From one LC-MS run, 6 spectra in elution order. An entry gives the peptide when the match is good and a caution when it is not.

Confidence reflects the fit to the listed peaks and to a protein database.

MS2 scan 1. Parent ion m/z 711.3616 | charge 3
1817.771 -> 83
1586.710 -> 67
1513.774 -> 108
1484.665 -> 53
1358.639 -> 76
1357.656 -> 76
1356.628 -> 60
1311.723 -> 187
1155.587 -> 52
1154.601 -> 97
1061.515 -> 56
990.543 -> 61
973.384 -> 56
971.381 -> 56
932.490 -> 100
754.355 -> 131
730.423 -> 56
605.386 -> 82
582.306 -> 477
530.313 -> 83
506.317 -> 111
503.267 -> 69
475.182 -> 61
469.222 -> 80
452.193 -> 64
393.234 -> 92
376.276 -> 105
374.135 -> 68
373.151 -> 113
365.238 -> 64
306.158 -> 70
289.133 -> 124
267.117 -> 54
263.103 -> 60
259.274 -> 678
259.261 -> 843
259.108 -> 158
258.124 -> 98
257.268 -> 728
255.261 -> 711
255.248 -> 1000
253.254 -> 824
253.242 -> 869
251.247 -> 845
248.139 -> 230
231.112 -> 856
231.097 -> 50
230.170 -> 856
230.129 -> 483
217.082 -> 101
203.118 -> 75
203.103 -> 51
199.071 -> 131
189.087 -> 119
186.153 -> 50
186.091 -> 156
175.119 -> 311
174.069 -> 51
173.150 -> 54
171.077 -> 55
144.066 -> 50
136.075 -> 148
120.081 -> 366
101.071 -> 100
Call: not identified
Neutral mass: 2131.063 Da

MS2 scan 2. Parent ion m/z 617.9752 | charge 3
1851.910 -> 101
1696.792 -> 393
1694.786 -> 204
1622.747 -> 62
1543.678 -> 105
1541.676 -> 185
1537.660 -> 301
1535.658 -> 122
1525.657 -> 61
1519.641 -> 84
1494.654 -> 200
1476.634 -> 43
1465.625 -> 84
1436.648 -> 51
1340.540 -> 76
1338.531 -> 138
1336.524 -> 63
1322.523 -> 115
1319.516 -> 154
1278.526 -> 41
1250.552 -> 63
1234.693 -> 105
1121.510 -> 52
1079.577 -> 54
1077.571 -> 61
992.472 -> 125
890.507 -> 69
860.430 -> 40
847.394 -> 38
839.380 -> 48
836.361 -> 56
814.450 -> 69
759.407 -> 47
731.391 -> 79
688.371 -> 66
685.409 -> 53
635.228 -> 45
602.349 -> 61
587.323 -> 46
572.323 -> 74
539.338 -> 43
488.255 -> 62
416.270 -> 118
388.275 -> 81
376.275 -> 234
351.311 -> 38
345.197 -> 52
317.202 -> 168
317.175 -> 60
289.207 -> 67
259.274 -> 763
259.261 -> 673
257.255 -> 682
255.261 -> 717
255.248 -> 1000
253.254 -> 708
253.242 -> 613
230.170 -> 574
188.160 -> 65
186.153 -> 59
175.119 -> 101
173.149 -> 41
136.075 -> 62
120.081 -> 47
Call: [TMT6plex]-SVWEEYAGSTDK[TMT6plex] + a sodium ion in place of a proton (+21.982 Da) (site open)
Certainty: toss-up, 40%
Neutral mass: 1850.904 Da
Marked peaks:
1851.910 -> 101 "p"
1696.792 -> 393 "n/a"
1694.786 -> 204 "n/a"
1622.747 -> 62 "n/a"
1543.678 -> 105 "n/a"
1541.676 -> 185 "n/a"
1537.660 -> 301 "n/a"
1535.658 -> 122 "n/a"
1525.657 -> 61 "n/a"
1519.641 -> 84 "n/a"
1494.654 -> 200 "n/a"
1476.634 -> 43 "b11"
1465.625 -> 84 "n/a"
1436.648 -> 51 "y10"
1340.540 -> 76 "n/a"
1338.531 -> 138 "n/a"
1336.524 -> 63 "n/a"
1322.523 -> 115 "n/a"
1319.516 -> 154 "n/a"
1278.526 -> 41 "n/a"
1250.552 -> 63 "n/a"
1234.693 -> 105 "n/a"
1121.510 -> 52 "n/a"
1079.577 -> 54 "n/a"
1077.571 -> 61 "n/a"
992.472 -> 125 "n/a"
890.507 -> 69 "n/a"
860.430 -> 40 "b5"
847.394 -> 38 "n/a"
839.380 -> 48 "n/a"
836.361 -> 56 "n/a"
814.450 -> 69 "n/a"
759.407 -> 47 "n/a"
731.391 -> 79 "b4"
688.371 -> 66 "n/a"
685.409 -> 53 "n/a"
635.228 -> 45 "n/a"
602.349 -> 61 "b3"
587.323 -> 46 "n/a"
572.323 -> 74 "n/a"
539.338 -> 43 "n/a"
488.255 -> 62 "n/a"
416.270 -> 118 "b2"
388.275 -> 81 "a2"
376.275 -> 234 "y1"
351.311 -> 38 "n/a"
345.197 -> 52 "n/a"
317.202 -> 168 "b1"
317.175 -> 60 "n/a"
289.207 -> 67 "a1"
259.274 -> 763 "n/a"
259.261 -> 673 "n/a"
257.255 -> 682 "n/a"
255.261 -> 717 "n/a"
255.248 -> 1000 "n/a"
253.254 -> 708 "n/a"
253.242 -> 613 "n/a"
230.170 -> 574 "tag ion"
188.160 -> 65 "n/a"
186.153 -> 59 "n/a"
175.119 -> 101 "n/a"
173.149 -> 41 "n/a"
136.075 -> 62 "imm. Y"
120.081 -> 47 "n/a"

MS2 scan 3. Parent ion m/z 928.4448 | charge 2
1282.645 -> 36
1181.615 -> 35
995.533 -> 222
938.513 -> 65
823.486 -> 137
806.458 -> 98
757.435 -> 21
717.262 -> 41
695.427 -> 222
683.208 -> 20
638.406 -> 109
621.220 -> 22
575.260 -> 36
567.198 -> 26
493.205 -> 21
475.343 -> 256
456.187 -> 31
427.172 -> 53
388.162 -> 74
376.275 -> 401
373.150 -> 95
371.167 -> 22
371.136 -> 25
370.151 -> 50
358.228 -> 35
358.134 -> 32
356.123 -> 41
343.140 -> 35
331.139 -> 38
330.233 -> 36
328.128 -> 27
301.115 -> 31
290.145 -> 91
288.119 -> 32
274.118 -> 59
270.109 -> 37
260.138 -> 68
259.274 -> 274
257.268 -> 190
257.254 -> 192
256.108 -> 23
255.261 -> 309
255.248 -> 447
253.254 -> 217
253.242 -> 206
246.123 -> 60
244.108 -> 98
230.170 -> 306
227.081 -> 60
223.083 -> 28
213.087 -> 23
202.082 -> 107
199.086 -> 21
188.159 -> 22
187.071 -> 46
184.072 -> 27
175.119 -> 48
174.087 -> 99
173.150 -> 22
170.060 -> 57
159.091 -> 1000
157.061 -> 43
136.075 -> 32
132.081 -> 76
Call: NSWGETWGDQGYVK[TMT6plex]
Certainty: near certain, 99%
Mods: a TMT 6/10/11-plex tag on K14 | Bonds covered: 10 of 13 | Protein match: Cathepsin L (MGAL_10B048562, A0A8B6ERX1) | Neutral mass: 1854.875 Da
Marked peaks:
1282.645 -> 36 "n/a"
1181.615 -> 35 "y8"
995.533 -> 222 "y7"
938.513 -> 65 "y6"
823.486 -> 137 "y5"
806.458 -> 98 "y5-NH3"
757.435 -> 21 "n/a"
717.262 -> 41 "n/a"
695.427 -> 222 "y4"
683.208 -> 20 "n/a"
638.406 -> 109 "y3"
621.220 -> 22 "n/a"
575.260 -> 36 "n/a"
567.198 -> 26 "n/a"
493.205 -> 21 "n/a"
475.343 -> 256 "y2"
456.187 -> 31 "n/a"
427.172 -> 53 "b4-H2O"
388.162 -> 74 "b3"
376.275 -> 401 "y1"
373.150 -> 95 "int(WGE)"
371.167 -> 22 "n/a"
371.136 -> 25 "b3-NH3"
370.151 -> 50 "b3-H2O"
358.228 -> 35 "n/a"
358.134 -> 32 "int(GDQG)"
356.123 -> 41 "n/a"
343.140 -> 35 "n/a"
331.139 -> 38 "int(SWG)"
330.233 -> 36 "n/a"
328.128 -> 27 "n/a"
301.115 -> 31 "int(GDQ)"
290.145 -> 91 "n/a"
288.119 -> 32 "int(GET)"
274.118 -> 59 "int(SW)"
270.109 -> 37 "int(GET-H2O)"
260.138 -> 68 "n/a"
259.274 -> 274 "n/a"
257.268 -> 190 "n/a"
257.254 -> 192 "n/a"
256.108 -> 23 "int(SW-H2O)"
255.261 -> 309 "n/a"
255.248 -> 447 "n/a"
253.254 -> 217 "n/a"
253.242 -> 206 "n/a"
246.123 -> 60 "int(SW-CO)"
244.108 -> 98 "int(WG)"
230.170 -> 306 "tag ion"
227.081 -> 60 "n/a"
223.083 -> 28 "n/a"
213.087 -> 23 "n/a"
202.082 -> 107 "b2"
199.086 -> 21 "n/a"
188.159 -> 22 "n/a"
187.071 -> 46 "int(GE)"
184.072 -> 27 "b2-H2O"
175.119 -> 48 "n/a"
174.087 -> 99 "a2"
173.150 -> 22 "n/a"
170.060 -> 57 "n/a"
159.091 -> 1000 "imm. W"
157.061 -> 43 "n/a"
136.075 -> 32 "imm. Y"
132.081 -> 76 "n/a"

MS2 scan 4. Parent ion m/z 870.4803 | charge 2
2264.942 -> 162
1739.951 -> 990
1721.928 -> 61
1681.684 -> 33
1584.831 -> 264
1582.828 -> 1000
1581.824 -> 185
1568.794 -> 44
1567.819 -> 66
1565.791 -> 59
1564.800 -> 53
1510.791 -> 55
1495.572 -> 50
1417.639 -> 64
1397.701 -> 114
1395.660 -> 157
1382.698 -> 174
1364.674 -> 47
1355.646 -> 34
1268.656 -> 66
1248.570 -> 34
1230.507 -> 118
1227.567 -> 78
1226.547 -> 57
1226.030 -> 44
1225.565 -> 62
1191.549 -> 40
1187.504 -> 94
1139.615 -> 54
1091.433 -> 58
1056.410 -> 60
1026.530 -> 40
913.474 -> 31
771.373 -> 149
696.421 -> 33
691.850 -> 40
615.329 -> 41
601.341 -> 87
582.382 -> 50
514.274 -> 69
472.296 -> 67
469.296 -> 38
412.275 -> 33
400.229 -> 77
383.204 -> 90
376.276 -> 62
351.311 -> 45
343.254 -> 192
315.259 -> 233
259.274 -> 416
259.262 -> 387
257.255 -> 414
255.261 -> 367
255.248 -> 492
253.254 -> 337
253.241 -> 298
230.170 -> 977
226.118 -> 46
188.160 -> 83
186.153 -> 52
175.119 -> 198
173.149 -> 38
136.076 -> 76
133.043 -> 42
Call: [TMT6plex]-LEEISNEVAQK[TMT6plex] with a sodium ion in place of a proton (+21.982 Da) (unlocalised)
Certainty: long shot, 35%
Neutral mass: 1738.946 Da
Marked peaks:
2264.942 -> 162 "n/a"
1739.951 -> 990 "p"
1721.928 -> 61 "n/a"
1681.684 -> 33 "n/a"
1584.831 -> 264 "n/a"
1582.828 -> 1000 "n/a"
1581.824 -> 185 "n/a"
1568.794 -> 44 "n/a"
1567.819 -> 66 "n/a"
1565.791 -> 59 "n/a"
1564.800 -> 53 "n/a"
1510.791 -> 55 "n/a"
1495.572 -> 50 "n/a"
1417.639 -> 64 "n/a"
1397.701 -> 114 "y10"
1395.660 -> 157 "n/a"
1382.698 -> 174 "n/a"
1364.674 -> 47 "b10"
1355.646 -> 34 "n/a"
1268.656 -> 66 "y9"
1248.570 -> 34 "n/a"
1230.507 -> 118 "n/a"
1227.567 -> 78 "n/a"
1226.547 -> 57 "n/a"
1226.030 -> 44 "n/a"
1225.565 -> 62 "n/a"
1191.549 -> 40 "n/a"
1187.504 -> 94 "n/a"
1139.615 -> 54 "y8"
1091.433 -> 58 "n/a"
1056.410 -> 60 "n/a"
1026.530 -> 40 "y7"
913.474 -> 31 "n/a"
771.373 -> 149 "n/a"
696.421 -> 33 "b4-H2O"
691.850 -> 40 "n/a"
615.329 -> 41 "n/a"
601.341 -> 87 "b3"
582.382 -> 50 "n/a"
514.274 -> 69 "n/a"
472.296 -> 67 "b2"
469.296 -> 38 "n/a"
412.275 -> 33 "n/a"
400.229 -> 77 "n/a"
383.204 -> 90 "n/a"
376.276 -> 62 "y1"
351.311 -> 45 "n/a"
343.254 -> 192 "b1"
315.259 -> 233 "a1"
259.274 -> 416 "n/a"
259.262 -> 387 "n/a"
257.255 -> 414 "n/a"
255.261 -> 367 "n/a"
255.248 -> 492 "n/a"
253.254 -> 337 "n/a"
253.241 -> 298 "n/a"
230.170 -> 977 "tag ion"
226.118 -> 46 "n/a"
188.160 -> 83 "n/a"
186.153 -> 52 "n/a"
175.119 -> 198 "n/a"
173.149 -> 38 "n/a"
136.076 -> 76 "n/a"
133.043 -> 42 "n/a"

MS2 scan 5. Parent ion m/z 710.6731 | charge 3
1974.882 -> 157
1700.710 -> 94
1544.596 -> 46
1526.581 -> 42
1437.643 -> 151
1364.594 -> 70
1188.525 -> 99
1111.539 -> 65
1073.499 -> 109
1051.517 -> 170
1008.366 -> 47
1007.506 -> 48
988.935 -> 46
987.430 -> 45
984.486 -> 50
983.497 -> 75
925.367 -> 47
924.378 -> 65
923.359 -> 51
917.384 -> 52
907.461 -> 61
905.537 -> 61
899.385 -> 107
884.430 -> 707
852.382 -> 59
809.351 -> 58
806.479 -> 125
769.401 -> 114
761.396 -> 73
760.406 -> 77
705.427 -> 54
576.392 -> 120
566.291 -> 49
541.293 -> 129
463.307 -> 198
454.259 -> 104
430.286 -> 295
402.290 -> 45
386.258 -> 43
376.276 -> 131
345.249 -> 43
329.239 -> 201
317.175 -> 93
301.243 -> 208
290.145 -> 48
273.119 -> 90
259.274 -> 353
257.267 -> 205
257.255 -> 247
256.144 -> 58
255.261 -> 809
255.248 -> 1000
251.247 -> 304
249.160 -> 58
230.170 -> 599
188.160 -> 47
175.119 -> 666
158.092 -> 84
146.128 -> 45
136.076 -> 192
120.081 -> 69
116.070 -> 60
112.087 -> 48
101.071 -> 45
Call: [TMT6plex]-VTPWNDDGGGNTVYLDR and a sodium ion in place of a proton (+21.982 Da), position not fixed by the fragments
Certainty: very likely, 90%
Protein match: Uncharacterized protein (MGAL_10B069471, A0A8B6C1E0) | Neutral mass: 2128.997 Da
Marked peaks:
1974.882 -> 157 "n/a"
1700.710 -> 94 "y15"
1544.596 -> 46 "n/a"
1526.581 -> 42 "n/a"
1437.643 -> 151 "n/a"
1364.594 -> 70 "b11"
1188.525 -> 99 "y11"
1111.539 -> 65 "n/a"
1073.499 -> 109 "n/a"
1051.517 -> 170 "y10"
1008.366 -> 47 "n/a"
1007.506 -> 48 "n/a"
988.935 -> 46 "n/a"
987.430 -> 45 "n/a"
984.486 -> 50 "n/a"
983.497 -> 75 "n/a"
925.367 -> 47 "n/a"
924.378 -> 65 "n/a"
923.359 -> 51 "n/a"
917.384 -> 52 "n/a"
907.461 -> 61 "n/a"
905.537 -> 61 "n/a"
899.385 -> 107 "n/a"
884.430 -> 707 "n/a"
852.382 -> 59 "n/a"
809.351 -> 58 "n/a"
806.479 -> 125 "n/a"
769.401 -> 114 "n/a"
761.396 -> 73 "n/a"
760.406 -> 77 "n/a"
705.427 -> 54 "n/a"
576.392 -> 120 "n/a"
566.291 -> 49 "y4"
541.293 -> 129 "n/a"
463.307 -> 198 "n/a"
454.259 -> 104 "n/a"
430.286 -> 295 "b2"
402.290 -> 45 "a2"
386.258 -> 43 "n/a"
376.276 -> 131 "n/a"
345.249 -> 43 "n/a"
329.239 -> 201 "b1"
317.175 -> 93 "n/a"
301.243 -> 208 "a1"
290.145 -> 48 "y2"
273.119 -> 90 "y2-NH3"
259.274 -> 353 "n/a"
257.267 -> 205 "n/a"
257.255 -> 247 "n/a"
256.144 -> 58 "n/a"
255.261 -> 809 "n/a"
255.248 -> 1000 "n/a"
251.247 -> 304 "n/a"
249.160 -> 58 "n/a"
230.170 -> 599 "tag ion"
188.160 -> 47 "n/a"
175.119 -> 666 "y1"
158.092 -> 84 "y1-NH3"
146.128 -> 45 "n/a"
136.076 -> 192 "imm. Y"
120.081 -> 69 "n/a"
116.070 -> 60 "n/a"
112.087 -> 48 "imm. R-NH3"
101.071 -> 45 "n/a"

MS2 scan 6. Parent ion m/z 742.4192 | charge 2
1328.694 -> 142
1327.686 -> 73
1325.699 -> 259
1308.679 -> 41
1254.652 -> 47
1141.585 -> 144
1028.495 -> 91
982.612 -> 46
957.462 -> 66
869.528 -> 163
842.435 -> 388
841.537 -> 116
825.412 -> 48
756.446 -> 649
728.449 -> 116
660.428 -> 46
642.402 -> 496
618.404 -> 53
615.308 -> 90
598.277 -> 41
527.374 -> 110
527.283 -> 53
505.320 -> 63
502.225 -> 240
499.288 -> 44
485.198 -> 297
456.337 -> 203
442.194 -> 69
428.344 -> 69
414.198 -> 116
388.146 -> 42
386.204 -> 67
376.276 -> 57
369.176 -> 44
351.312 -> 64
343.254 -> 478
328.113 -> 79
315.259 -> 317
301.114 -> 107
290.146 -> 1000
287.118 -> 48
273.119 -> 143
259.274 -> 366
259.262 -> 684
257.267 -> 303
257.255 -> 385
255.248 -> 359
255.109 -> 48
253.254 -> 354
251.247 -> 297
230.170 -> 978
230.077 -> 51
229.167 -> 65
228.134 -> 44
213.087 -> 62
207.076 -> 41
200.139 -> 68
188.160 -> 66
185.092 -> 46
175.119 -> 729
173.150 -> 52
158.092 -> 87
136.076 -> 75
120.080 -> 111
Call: [TMT6plex]-LLADNILPDDR
Certainty: near certain, 99%
Mods: a TMT 6/10/11-plex tag on the N-terminus | Bonds covered: 9 of 10 | Protein match: Vitellogenin (MGAL_10B083961, A0A8B6F3S5) | Neutral mass: 1482.824 Da
Marked peaks:
1328.694 -> 142 "n/a"
1327.686 -> 73 "n/a"
1325.699 -> 259 "n/a"
1308.679 -> 41 "n/a"
1254.652 -> 47 "n/a"
1141.585 -> 144 "y10"
1028.495 -> 91 "y9"
982.612 -> 46 "b7"
957.462 -> 66 "y8"
869.528 -> 163 "b6"
842.435 -> 388 "y7"
841.537 -> 116 "a6"
825.412 -> 48 "y7-NH3"
756.446 -> 649 "b5"
728.449 -> 116 "a5"
660.428 -> 46 "n/a"
642.402 -> 496 "b4"
618.404 -> 53 "n/a"
615.308 -> 90 "y5"
598.277 -> 41 "y5-NH3"
527.374 -> 110 "b3"
527.283 -> 53 "n/a"
505.320 -> 63 "n/a"
502.225 -> 240 "y4"
499.288 -> 44 "n/a"
485.198 -> 297 "y4-NH3"
456.337 -> 203 "b2"
442.194 -> 69 "n/a"
428.344 -> 69 "a2"
414.198 -> 116 "int(LADN)"
388.146 -> 42 "y3-NH3"
386.204 -> 67 "n/a"
376.276 -> 57 "n/a"
369.176 -> 44 "n/a"
351.312 -> 64 "n/a"
343.254 -> 478 "b1"
328.113 -> 79 "int(PDD)"
315.259 -> 317 "a1"
301.114 -> 107 "int(ADN)"
290.146 -> 1000 "y2"
287.118 -> 48 "n/a"
273.119 -> 143 "y2-NH3"
259.274 -> 366 "n/a"
259.262 -> 684 "n/a"
257.267 -> 303 "n/a"
257.255 -> 385 "n/a"
255.248 -> 359 "n/a"
255.109 -> 48 "n/a"
253.254 -> 354 "n/a"
251.247 -> 297 "n/a"
230.170 -> 978 "tag ion"
230.077 -> 51 "int(DN)"
229.167 -> 65 "n/a"
228.134 -> 44 "int(NI)"
213.087 -> 62 "int(PD)"
207.076 -> 41 "n/a"
200.139 -> 68 "int(NI-CO)"
188.160 -> 66 "n/a"
185.092 -> 46 "int(PD-CO)"
175.119 -> 729 "y1"
173.150 -> 52 "n/a"
158.092 -> 87 "y1-NH3"
136.076 -> 75 "n/a"
120.080 -> 111 "n/a"

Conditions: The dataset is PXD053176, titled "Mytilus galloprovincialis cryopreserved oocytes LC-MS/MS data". The material is from Mytilus galloprovincialis. Sample details: material: oocytes; multiplexed conditions: seawater control, DMSO 1.5 M, ethylene glycol 1.5 M, each cryoprotectant with flash freezing or monitored slow freezing; fraction: 3. Digestion: trypsin. Acquisition instrument: LTQ Orbitrap Elite.